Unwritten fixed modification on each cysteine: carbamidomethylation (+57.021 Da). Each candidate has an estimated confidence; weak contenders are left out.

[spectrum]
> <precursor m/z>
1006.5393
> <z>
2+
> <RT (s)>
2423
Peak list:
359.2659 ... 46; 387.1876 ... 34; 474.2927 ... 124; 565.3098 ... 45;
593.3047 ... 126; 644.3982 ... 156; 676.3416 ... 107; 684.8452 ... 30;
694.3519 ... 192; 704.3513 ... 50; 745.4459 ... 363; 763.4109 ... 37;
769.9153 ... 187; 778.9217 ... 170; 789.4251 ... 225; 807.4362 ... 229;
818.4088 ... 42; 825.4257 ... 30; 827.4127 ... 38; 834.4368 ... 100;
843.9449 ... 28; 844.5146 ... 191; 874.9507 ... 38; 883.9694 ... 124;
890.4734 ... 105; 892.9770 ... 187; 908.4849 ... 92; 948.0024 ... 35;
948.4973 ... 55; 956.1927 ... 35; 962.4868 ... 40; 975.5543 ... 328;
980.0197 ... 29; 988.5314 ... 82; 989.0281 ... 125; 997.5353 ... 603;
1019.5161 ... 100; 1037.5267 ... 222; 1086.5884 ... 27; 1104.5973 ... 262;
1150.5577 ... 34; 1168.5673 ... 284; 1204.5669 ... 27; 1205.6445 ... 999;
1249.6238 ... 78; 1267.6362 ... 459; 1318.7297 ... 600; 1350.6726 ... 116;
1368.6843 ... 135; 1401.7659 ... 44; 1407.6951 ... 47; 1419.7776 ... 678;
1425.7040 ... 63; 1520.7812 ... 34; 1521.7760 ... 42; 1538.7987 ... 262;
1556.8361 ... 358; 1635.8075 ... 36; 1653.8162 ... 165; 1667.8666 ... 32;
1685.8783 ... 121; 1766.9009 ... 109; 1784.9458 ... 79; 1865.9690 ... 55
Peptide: VQVEHTITEMVTGIDIVK (prob. 0.99)
Mods: none
Matched intensity: 94%
Cleavages seen: 16 of 17
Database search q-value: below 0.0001
Protein: Pyruvate carboxylase (pycA, A0A0H3JRU9)
Protein positions: 295-312
Taxon: Staphylococcus aureus
Observed mass: 2011.064 Da
Residues whose order the peaks leave open: V1-Q2
Peak identities:
y3 359.2659
internal-TGID 387.1876
y4 474.2927
a5 565.3098
b5 593.3047
y6 644.3982
b6-H2O 676.3416
b12(2+) 684.8452
b6 694.3519
b13-H2O(2+) 704.3513
y7 745.4459
y14-H2O(2+) 769.9153
y14(2+) 778.9217
b7-H2O 789.4251
b7 807.4362
b15-H2O(2+) 818.4088
b15(2+) 827.4127
y15-H2O(2+) 834.4368
y8 844.5146
b16-H2O(2+) 874.9507
b8-H2O 890.4734
y16(2+) 892.9770
b8 908.4849
y17-H2O(2+) 948.0024
y17-NH3(2+) 948.4973
y9 975.5543
precursor-H2O(2+) 997.5353
b9-H2O 1019.5161
b9 1037.5267
y10-H2O 1086.5884
y10 1104.5973
b10-H2O 1150.5577
b10 1168.5673
y11 1205.6445
b11-H2O 1249.6238
b11 1267.6362
y12 1318.7297
b12-H2O 1350.6726
b12 1368.6843
y13-H2O 1401.7659
b13-H2O 1407.6951
y13 1419.7776
b13 1425.7040
b14-H2O 1520.7812
b14-NH3 1521.7760
b14 1538.7987
y14 1556.8361
b15-H2O 1635.8075
b15 1653.8162
y15-H2O 1667.8666
y15 1685.8783
b16 1766.9009
y16 1784.9458
b17 1865.9690

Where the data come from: The sample was obtained from Staphylococcus aureus. The sample: strain: USA300 JE2; material: cells; medium: tryptic soy agar with 100 mM MgCl2; time: 24 h growth; extract: streptavidin enrichment of probe-labelled proteins. Proteins were digested with trypsin. The measurements used LTQ Orbitrap as the mass spectrometer and CID for fragmentation.